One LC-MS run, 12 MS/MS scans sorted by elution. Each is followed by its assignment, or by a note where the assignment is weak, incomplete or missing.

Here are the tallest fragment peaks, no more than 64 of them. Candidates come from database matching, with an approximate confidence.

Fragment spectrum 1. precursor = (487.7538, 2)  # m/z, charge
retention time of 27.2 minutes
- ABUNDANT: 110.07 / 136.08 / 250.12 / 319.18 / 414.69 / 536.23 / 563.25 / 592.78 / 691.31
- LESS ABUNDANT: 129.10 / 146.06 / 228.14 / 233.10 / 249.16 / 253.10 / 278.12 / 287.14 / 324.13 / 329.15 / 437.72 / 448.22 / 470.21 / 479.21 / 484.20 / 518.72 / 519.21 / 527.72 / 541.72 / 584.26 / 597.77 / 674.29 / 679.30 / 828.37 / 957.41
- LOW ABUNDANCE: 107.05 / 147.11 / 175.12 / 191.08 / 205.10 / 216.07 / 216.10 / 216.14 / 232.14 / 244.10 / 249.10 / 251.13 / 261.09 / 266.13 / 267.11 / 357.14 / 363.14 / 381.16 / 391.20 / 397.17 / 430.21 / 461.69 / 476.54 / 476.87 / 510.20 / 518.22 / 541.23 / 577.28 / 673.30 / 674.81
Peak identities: {"437.72": "y8++"}
Possible identities:
  VPEDEVSKA with an M+1 precursor [0.40]
  VAIGADWDK [0.15]
The evidence is split between these peptides.

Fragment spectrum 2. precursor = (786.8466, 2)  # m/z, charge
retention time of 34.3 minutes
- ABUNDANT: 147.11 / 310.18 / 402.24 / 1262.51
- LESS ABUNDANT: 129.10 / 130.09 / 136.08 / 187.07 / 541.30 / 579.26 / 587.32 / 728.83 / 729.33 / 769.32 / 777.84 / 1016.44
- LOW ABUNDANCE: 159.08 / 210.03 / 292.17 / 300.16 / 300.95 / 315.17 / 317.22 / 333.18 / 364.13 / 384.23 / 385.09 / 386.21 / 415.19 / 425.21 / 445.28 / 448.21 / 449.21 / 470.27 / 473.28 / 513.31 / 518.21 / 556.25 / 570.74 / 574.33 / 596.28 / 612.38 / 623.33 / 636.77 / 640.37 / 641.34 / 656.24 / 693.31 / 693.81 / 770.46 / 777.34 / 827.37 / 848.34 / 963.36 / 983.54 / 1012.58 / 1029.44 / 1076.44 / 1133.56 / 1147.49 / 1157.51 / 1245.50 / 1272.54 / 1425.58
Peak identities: {"147.11": "y1 +K", "310.18": "y2 +Y", "425.21": "y3 +D", "556.25": "y4 +M", "1029.44": "y8", "1157.51": "y9 +Q", "579.26": "y9++", "1272.54": "y10 +D", "636.77": "y10++", "693.31": "y11++ +L", "728.83": "y12++ +A", "187.07": "b2 +DA", "300.16": "b3 +L", "415.19": "b4 +D", "1016.44": "b9", "1147.49": "b10 +M", "1262.51": "b11 +D", "1425.58": "b12 +Y", "129.10": "y1-H2O", "130.09": "y1-NH3", "292.17": "y2-H2O", "570.74": "y9-NH3++", "159.08": "a2", "777.34": "precursor-H2O++", "777.84": "precursor-NH3++", "518.21": "internal-DRDM", "136.08": "imm. Y", "693.81": "y11++ M+1", "729.33": "y12++ M+1"}
Possible identities:
  DALDQSDRDMDYK with an M+1 precursor [0.99]
Monoisotopic mass: 1570.6570 Da
Bonds covered: 9 of 12
Source protein: Peptide ABC transporter substrate-binding protein (KIJ07_01285, A0ABS7V110)
Species: Leuconostoc gelidum

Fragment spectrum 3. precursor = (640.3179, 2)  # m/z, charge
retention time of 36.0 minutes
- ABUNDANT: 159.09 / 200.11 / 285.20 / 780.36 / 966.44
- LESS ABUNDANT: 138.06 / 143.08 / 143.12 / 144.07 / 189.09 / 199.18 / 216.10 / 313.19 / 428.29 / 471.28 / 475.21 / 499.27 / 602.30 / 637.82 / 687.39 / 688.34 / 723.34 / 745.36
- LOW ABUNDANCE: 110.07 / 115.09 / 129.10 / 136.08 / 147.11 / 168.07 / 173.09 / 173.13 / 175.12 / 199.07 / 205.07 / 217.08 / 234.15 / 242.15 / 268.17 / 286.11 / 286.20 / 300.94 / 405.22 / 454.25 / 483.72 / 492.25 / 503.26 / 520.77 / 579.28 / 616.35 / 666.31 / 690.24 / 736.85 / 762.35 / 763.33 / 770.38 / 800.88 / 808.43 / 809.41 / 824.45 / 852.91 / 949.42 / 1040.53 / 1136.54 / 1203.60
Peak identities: {"147.11": "y1 +K", "234.15": "y2 +S", "405.22": "y4 +GN", "492.25": "y5 +S", "579.28": "y6 +S", "666.31": "y7 +S", "723.34": "y8 +G", "780.36": "y9 +G", "966.44": "y10 +W", "483.72": "y10++", "1136.54": "y12 +GL", "143.08": "b2 +AA", "200.11": "b3 +G", "313.19": "b4 +L", "499.27": "b5 +W", "129.10": "y1-H2O", "762.35": "y9-H2O", "763.33": "y9-NH3", "949.42": "y10-NH3", "115.09": "a2", "285.20": "a4", "471.28": "a5", "242.15": "internal-AGL", "159.09": "imm. W"}
Possible identities:
  AAGLWGGSSSGNSK with an M+1 precursor [0.99]
Monoisotopic mass: 1277.6000 Da
Bonds covered: 11 of 13
Source protein: Peptide ABC transporter substrate-binding protein (KIJ07_01280, A0ABS7V131)
Species: Leuconostoc gelidum

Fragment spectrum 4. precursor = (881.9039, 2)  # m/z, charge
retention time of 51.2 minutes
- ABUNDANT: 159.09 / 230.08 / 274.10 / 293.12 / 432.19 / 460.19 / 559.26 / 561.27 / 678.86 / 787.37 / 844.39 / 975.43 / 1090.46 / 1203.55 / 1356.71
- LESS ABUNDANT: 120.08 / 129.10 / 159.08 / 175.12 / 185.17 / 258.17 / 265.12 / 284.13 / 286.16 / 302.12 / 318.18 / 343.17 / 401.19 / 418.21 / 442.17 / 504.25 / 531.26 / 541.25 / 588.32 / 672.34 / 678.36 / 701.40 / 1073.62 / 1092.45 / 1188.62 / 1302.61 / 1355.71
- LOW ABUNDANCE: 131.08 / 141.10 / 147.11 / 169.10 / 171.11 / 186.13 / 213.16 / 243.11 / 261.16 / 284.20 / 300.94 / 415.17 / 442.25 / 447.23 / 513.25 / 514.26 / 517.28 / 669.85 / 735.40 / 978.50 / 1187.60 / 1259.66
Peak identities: {"147.11": "y1 +K", "261.16": "y3 +GG", "318.18": "y4 +G", "447.23": "y5 +E", "504.25": "y6 +G", "561.27": "y7 +G", "844.39": "y10 +GPE", "1090.46": "y12 +DM", "1203.55": "y13 +I", "1302.61": "y14 +V", "159.08": "b2 +SA", "274.10": "b3 +D", "460.19": "b4 +W", "559.26": "b5 +V", "672.34": "b6 +I", "787.37": "b7 +D", "975.43": "b9 +MG", "129.10": "y1-H2O", "186.13": "y2-H2O", "442.17": "b4-H2O", "541.25": "b5-H2O", "131.08": "a2", "432.19": "a4", "531.26": "a5", "185.17": "internal-VI-CO", "213.16": "internal-VI", "258.17": "internal-WV-CO", "286.16": "internal-WV", "302.12": "internal-DW", "401.19": "internal-DWV", "159.09": "imm. W"}
Possible identities:
  SADWVIDMGPEGGEGGGK with an M+1 precursor [0.99]
Monoisotopic mass: 1760.7676 Da
Bonds covered: 14 of 17
Source protein: UvrABC system protein A (uvrA, A0AB35FXW6)
Species: Leuconostoc gelidum

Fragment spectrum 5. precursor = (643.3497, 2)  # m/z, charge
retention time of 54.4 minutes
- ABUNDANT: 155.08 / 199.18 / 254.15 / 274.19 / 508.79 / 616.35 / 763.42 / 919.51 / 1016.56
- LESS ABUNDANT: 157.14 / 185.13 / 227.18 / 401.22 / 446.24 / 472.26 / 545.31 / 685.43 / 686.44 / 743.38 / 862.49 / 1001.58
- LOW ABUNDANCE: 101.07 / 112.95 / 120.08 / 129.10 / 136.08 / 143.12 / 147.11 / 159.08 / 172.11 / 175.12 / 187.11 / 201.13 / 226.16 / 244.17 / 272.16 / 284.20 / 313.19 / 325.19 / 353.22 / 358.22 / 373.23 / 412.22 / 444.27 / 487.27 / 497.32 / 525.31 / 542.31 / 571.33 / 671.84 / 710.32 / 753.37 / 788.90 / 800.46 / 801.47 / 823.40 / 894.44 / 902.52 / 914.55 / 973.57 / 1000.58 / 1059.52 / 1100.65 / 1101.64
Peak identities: no assignments
Possible identities: unassigned

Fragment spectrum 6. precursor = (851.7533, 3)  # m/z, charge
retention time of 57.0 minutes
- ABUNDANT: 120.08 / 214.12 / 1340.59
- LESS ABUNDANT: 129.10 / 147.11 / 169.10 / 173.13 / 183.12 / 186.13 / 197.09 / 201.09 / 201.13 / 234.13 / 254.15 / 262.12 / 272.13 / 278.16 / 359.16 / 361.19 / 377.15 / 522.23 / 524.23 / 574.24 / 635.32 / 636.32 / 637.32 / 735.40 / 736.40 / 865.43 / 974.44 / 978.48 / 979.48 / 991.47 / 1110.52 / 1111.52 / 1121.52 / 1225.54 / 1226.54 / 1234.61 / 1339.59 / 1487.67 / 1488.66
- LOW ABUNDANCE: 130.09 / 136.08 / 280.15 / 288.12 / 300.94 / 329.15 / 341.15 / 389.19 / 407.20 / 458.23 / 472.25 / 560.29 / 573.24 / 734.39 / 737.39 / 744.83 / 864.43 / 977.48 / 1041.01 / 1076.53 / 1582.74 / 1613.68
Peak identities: {"147.11": "y1 +K", "560.29": "y4 +HFE", "974.44": "y8", "1121.52": "y9 +F", "1234.61": "y10 +L", "1582.74": "y13 +GYQ", "991.47": "y17++", "1041.01": "y18++ +V", "1076.53": "y19++ +A", "201.13": "b2 +LS", "472.25": "b5 +AEA", "129.10": "y1-H2O", "130.09": "y1-NH3", "183.12": "b2-H2O", "254.15": "b3-H2O", "173.13": "a2", "272.13": "internal-AEA", "288.12": "internal-SAE", "329.15": "internal-AEQ", "359.16": "internal-SAEA", "120.08": "imm. F", "136.08": "imm. Y"}
Possible identities:
  LSAEAVAEQAGYQLFGQNDHFEK with an M+1 precursor [0.90]
Monoisotopic mass: 2551.1979 Da
Bonds covered: 10 of 22
Source protein: 5'(3')-deoxyribonucleotidase (C122C_0430, A0ABM9V2N8)
Species: Leuconostoc gasicomitatum

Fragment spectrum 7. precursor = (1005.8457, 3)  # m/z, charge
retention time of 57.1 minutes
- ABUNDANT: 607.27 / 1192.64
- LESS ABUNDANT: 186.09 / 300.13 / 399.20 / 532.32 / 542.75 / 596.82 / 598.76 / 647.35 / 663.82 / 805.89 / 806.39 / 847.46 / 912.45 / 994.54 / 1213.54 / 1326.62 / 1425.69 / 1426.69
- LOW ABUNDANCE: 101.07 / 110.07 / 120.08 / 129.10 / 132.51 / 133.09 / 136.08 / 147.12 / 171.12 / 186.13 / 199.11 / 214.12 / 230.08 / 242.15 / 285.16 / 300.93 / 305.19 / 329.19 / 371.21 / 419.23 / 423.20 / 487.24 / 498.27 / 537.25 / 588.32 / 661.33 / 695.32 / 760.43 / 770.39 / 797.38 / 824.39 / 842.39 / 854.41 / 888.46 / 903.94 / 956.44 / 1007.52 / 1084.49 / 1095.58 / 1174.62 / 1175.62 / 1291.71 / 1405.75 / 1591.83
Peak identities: {"147.12": "y1 +K", "305.19": "y3 +TG", "419.23": "y4 +N", "532.32": "y5 +L", "647.35": "y6 +D", "760.43": "y7 +I", "847.46": "y8 +S", "994.54": "y9 +F", "1095.58": "y10 +T", "1192.64": "y11 +P", "596.82": "y11++", "1291.71": "y12 +V", "1405.75": "y13 +N", "423.20": "b4", "537.25": "b5 +N", "695.32": "b7 +AS", "842.39": "b8 +F", "956.44": "b9 +N", "1084.49": "b10 +Q", "542.75": "b10++", "1213.54": "b11 +E", "607.27": "b11++", "1326.62": "b12 +I", "663.82": "b12++", "1425.69": "b13 +V", "805.89": "b15++ +NA", "912.45": "b17++ +NV", "129.10": "y1-H2O", "186.13": "y2-H2O", "1174.62": "y11-H2O", "598.76": "b11-NH3++", "797.38": "b15-NH3++", "854.41": "b16-NH3++", "903.94": "b17-NH3++", "1426.69": "b27-NH3++", "171.12": "internal-GI", "186.09": "internal-NA", "199.11": "internal-PT", "214.12": "internal-VN", "285.16": "internal-VNA", "300.13": "internal-NAN", "329.19": "internal-LNT", "399.20": "internal-VNAN", "661.33": "internal-PTFSID", "101.07": "imm. Q", "110.07": "imm. H", "120.08": "imm. F", "806.39": "b15++ M+1", "1175.62": "y11-H2O M+1"}
Possible identities:
  N[+0.9840]GIHNASFNQEIVNANVPTFSIDLNTGK [0.95]
Monoisotopic mass: 3014.4734 Da
Bonds covered: 21 of 27

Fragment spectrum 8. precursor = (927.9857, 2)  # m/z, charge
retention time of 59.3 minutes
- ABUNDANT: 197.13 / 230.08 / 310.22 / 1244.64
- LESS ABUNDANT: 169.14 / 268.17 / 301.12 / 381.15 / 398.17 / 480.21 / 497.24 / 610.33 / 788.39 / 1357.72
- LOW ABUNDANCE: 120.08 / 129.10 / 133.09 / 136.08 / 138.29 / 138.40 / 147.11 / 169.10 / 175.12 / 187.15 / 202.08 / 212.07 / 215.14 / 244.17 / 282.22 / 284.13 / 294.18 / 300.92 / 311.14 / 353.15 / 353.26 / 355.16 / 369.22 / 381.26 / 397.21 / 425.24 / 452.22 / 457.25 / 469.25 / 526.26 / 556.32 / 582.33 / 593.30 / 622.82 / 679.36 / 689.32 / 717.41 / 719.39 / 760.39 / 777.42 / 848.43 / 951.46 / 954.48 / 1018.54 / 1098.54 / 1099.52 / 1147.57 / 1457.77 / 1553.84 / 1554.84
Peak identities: {"147.11": "y1 +K", "294.18": "y2 +F", "457.25": "y3 +Y", "556.32": "y4 +V", "719.39": "y5 +Y", "848.43": "y6 +E", "1018.54": "y8 +GI", "1244.64": "y10 +PE", "622.82": "y10++", "1357.72": "y11 +I", "679.36": "y11++", "1553.84": "y13 +PV", "777.42": "y13++", "230.08": "b2 +DN", "301.12": "b3 +A", "398.17": "b4 +P", "497.24": "b5 +V", "610.33": "b6 +I", "129.10": "y1-H2O", "212.07": "b2-H2O", "381.15": "b4-NH3", "480.21": "b5-NH3", "593.30": "b6-NH3", "202.08": "a2", "469.25": "a5", "582.33": "a6", "169.10": "internal-AP", "169.14": "internal-PV-CO", "197.13": "internal-PV", "268.17": "internal-APV", "284.13": "internal-PEG", "310.22": "internal-PVI", "311.14": "internal-YF", "381.26": "internal-APVI", "397.21": "internal-IPEG", "526.26": "internal-PEGIE", "689.32": "internal-PEGIEY", "120.08": "imm. F", "136.08": "imm. Y", "1554.84": "y13 M+1"}
Possible identities:
  DNAPVIPEGIEYVYFK with an M+1 precursor [0.99]
Monoisotopic mass: 1852.9247 Da
Bonds covered: 12 of 15

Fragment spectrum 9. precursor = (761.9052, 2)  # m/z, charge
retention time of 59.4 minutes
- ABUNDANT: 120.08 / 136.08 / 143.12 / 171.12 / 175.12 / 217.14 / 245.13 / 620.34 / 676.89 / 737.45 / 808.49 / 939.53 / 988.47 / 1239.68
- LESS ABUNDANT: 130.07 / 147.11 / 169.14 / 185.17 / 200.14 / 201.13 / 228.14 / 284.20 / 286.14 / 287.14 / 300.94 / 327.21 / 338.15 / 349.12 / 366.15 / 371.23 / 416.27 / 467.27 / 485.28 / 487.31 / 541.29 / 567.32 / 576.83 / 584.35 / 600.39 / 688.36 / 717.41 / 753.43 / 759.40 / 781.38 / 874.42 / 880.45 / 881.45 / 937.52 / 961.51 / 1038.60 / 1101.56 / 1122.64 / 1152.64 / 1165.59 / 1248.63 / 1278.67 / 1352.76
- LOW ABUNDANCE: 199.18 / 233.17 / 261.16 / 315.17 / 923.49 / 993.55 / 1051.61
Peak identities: {"147.11": "y1 +K", "781.38": "y7", "880.45": "y8 +V", "1165.59": "y11 +GN[+0.9840]I", "1278.67": "y12 +L", "245.13": "b2 +IM", "217.14": "a2", "120.08": "imm. F"}
Possible identities:
  IMLGN[+0.9840]IVSAEAEFK [0.70]

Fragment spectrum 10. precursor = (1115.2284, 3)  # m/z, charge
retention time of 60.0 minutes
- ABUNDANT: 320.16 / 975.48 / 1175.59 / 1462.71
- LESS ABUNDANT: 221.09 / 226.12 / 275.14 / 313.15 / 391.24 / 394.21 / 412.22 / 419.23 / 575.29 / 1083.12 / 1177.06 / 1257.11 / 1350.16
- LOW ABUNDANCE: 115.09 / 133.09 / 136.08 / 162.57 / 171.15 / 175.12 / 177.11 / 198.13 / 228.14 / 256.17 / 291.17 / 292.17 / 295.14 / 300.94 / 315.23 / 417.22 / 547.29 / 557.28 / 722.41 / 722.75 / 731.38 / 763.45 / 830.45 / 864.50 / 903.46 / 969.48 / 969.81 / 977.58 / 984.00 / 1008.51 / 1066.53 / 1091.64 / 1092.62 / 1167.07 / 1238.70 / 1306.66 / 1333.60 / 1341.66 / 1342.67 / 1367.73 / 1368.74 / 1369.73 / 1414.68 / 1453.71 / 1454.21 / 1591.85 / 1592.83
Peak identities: {"175.12": "y1 +R", "763.45": "y6", "864.50": "y7 +T", "977.58": "y8 +I", "1091.64": "y9 +N", "1238.70": "y10 +F", "1367.73": "y11 +E", "1591.85": "y13 +SH", "1175.59": "y21++", "1257.11": "y22++ +Y", "1306.66": "y23++ +V", "1350.16": "y24++ +S", "1462.71": "y26++ +PQ", "1008.51": "y27+++ +V", "221.09": "b2 +YG", "320.16": "b3 +V", "419.23": "b4 +V", "731.38": "b7 +PQS", "830.45": "b8 +V", "1167.07": "y21-NH3++", "1341.66": "y24-NH3++", "1453.71": "y26-H2O++", "1454.21": "y26-NH3++", "975.48": "b9-H2O", "292.17": "a3", "391.24": "a4", "198.13": "internal-PQ-CO", "226.12": "internal-PQ", "228.14": "internal-NI", "256.17": "internal-GVV", "295.14": "internal-PQS-H2O", "313.15": "internal-PQS", "412.22": "internal-VPQS", "575.29": "internal-PQSVY", "136.08": "imm. Y", "1368.74": "y11 M+1"}
Possible identities:
  YGVVPQSVYPESAATSDSHEFNITFNTLLR with an M+1 precursor [0.90]
Monoisotopic mass: 3341.6204 Da
Bonds covered: 15 of 29
Source protein: Aminopeptidase (KII88_09080, A0AB35G1J1)
Species: Leuconostoc gelidum

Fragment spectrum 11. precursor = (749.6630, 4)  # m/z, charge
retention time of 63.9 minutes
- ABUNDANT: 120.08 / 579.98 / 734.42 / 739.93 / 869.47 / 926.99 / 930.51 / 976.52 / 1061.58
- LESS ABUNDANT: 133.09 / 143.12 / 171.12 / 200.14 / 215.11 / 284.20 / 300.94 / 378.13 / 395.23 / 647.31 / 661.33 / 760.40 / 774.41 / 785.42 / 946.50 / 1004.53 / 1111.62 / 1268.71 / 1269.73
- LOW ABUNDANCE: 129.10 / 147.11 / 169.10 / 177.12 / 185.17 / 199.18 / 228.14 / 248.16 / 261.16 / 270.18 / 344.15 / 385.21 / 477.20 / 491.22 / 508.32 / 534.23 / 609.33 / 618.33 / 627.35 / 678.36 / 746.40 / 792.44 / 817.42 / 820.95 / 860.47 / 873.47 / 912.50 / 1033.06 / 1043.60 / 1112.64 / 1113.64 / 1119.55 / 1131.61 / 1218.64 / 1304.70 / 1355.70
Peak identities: {"147.11": "y1 +K", "248.16": "y2 +T", "395.23": "y3 +F", "508.32": "y4 +I", "734.42": "y6 +PE", "946.50": "y8 +PD", "1131.61": "y10 +GK", "1355.70": "y12 +SH", "678.36": "y12++", "785.42": "y14++ +TL", "820.95": "y15++ +A", "869.47": "y16++ +P", "579.98": "y16+++", "926.99": "y17++ +D", "618.33": "y17+++", "976.52": "y18++ +V", "1033.06": "y19++ +I", "1061.58": "y20++ +G", "171.12": "b2 +LG", "284.20": "b3 +I", "627.35": "b6 +IDD", "774.41": "b7 +F", "930.51": "b9 +VG", "1043.60": "b10 +I", "129.10": "y1-H2O", "860.47": "y16-H2O++", "609.33": "b6-H2O", "912.50": "b9-H2O", "143.12": "a2", "169.10": "internal-PA", "215.11": "internal-VD", "270.18": "internal-VGI", "344.15": "internal-IDD", "378.13": "internal-DDF", "385.21": "internal-GIVD", "477.20": "internal-DDFV", "491.22": "internal-IDDF", "120.08": "imm. F"}
Possible identities:
  LGIIDDFVGIVDPATLSHGKPDPEIFTK with an M+1 precursor [0.99]
Monoisotopic mass: 2993.5750 Da
Bonds covered: 19 of 27

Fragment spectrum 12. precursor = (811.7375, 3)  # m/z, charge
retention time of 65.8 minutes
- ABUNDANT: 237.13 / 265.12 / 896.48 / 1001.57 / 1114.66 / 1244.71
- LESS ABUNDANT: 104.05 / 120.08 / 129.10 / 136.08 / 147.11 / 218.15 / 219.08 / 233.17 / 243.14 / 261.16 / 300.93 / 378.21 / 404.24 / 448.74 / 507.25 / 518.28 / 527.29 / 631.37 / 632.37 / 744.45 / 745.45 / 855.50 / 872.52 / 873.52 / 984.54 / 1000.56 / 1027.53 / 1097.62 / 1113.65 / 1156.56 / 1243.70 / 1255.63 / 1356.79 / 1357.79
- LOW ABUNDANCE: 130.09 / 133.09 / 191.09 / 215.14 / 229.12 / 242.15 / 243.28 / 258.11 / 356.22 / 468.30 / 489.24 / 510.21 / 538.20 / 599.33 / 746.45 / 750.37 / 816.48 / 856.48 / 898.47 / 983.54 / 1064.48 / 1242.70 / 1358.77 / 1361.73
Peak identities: {"147.11": "y1 +K", "468.30": "y4 +HAI", "896.48": "y8", "448.74": "y8++", "1027.53": "y9 +M", "1156.56": "y10 +E", "1255.63": "y11 +V", "219.08": "b2 +MS", "538.20": "b5 +DGF", "1064.48": "b11", "129.10": "y1-H2O", "130.09": "y1-NH3", "191.09": "a2", "510.21": "a5", "242.15": "internal-VAA", "258.11": "internal-AAD", "104.05": "imm. M", "120.08": "imm. F"}
Possible identities:
  MSDGFIGVAADLVEMPAEMHAIK with an M+1 precursor [0.90]
Monoisotopic mass: 2431.1586 Da
Bonds covered: 9 of 22
Source protein: Chromosome partition protein Smc (smc, A0AB35FXT8)
Species: Leuconostoc gelidum

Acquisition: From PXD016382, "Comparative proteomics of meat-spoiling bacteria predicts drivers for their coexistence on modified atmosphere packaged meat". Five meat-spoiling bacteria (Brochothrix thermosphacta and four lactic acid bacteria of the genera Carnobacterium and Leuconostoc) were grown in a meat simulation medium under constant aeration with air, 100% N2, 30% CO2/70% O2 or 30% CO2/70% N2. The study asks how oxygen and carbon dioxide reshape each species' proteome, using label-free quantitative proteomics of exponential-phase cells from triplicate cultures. Experimental condition: material: bacterial cells; medium: meat simulation medium; time: exponential growth phase. The protease here was trypsin. The spectra come from Q Exactive HF-X, and fragmentation was by HCD.